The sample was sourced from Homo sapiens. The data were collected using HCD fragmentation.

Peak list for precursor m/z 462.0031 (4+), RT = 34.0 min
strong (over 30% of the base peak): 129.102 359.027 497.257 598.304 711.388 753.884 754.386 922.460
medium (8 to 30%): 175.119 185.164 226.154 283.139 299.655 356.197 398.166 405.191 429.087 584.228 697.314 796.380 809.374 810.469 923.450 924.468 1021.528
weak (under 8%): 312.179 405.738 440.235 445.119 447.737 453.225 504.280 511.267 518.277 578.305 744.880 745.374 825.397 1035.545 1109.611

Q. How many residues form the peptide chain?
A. Peptide length = 17 residues.

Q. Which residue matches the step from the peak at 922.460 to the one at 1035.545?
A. A residue mass of 113.084, that of leucine or isoleucine (L/I), matches the observed gap of 113.085.

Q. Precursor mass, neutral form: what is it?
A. 1843.983 Da; that is (m/z − 1.00728) times 4.

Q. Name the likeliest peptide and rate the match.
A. IPKPGQDGEIVITGQHR - 99%

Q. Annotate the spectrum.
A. y1 175.119, internal-PK 226.154, internal-PGQ 283.139, y5²⁺ 299.655, y2 312.179, y6²⁺ 356.197, internal-PGQD 398.166, y3 440.235, b9-NH3²⁺ 453.225, y4 497.257, b10²⁺ 518.277, internal-PGQDGE 584.228, y5 598.304, y6 711.388, y14-H2O²⁺ 744.880, y14-NH3²⁺ 745.374, y14²⁺ 753.884, y14²⁺ isotope 754.386, b9 922.460, b10 1035.545, y10 1109.611

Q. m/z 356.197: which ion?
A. The identity of the m/z 356.197 peak is y6²⁺: the last 6 residues (ITGQHR), charge 2+.

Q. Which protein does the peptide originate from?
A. Activating signal cointegrator 1 complex subunit 1 (ASCC1, Q8N9N2), residues 122 to 138.

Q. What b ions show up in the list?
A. b9 and b10.